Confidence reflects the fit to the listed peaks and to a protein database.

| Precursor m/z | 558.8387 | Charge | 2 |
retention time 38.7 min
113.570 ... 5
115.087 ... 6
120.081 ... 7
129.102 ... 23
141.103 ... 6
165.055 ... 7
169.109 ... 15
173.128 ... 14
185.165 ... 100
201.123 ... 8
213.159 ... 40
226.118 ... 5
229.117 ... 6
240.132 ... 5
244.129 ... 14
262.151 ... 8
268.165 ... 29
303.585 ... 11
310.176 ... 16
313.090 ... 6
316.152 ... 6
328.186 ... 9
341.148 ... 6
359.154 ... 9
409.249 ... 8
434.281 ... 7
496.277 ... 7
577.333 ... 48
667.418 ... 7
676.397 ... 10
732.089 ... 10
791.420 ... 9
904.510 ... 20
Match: LVLDVPAVYK (prob. 0.99)
Chemical formula: C54H89N11O14 | Monoisotopic mass: 1115.6590 Da | Mass error: +3.4 ppm | Matched intensity: 67% | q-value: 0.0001 | Protein: ABC transporter substrate-binding protein (PFDSM3638_00520, A0A5C0XMH1) | Species: Pyrococcus furiosus
Fragment annotation:
129.102 y1-H2O
185.165 a2
201.123 internal LD-CO
213.159 b2
229.117 internal LD
268.165 internal VPA
310.176 y2
328.186 internal VLD
409.249 y3
577.333 y5
676.397 y6
791.420 y7
904.510 y8

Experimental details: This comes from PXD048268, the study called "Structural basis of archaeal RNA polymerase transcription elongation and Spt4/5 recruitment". Sampled organism(s): Pyrococcus furiosus. Recorded for this sample: material: His-tag affinity eluate from cell lysate; genotype: His-tagged rpoD (RNA polymerase subunit D); treatment: pulldown bait: His-tagged RNA polymerase; time: 12 hours growth; medium: half-strength SME with yeast extract, peptone, pyruvate; setting: 95 °C, anaerobic. Digested with trypsin. Which instrument? Q Exactive HF.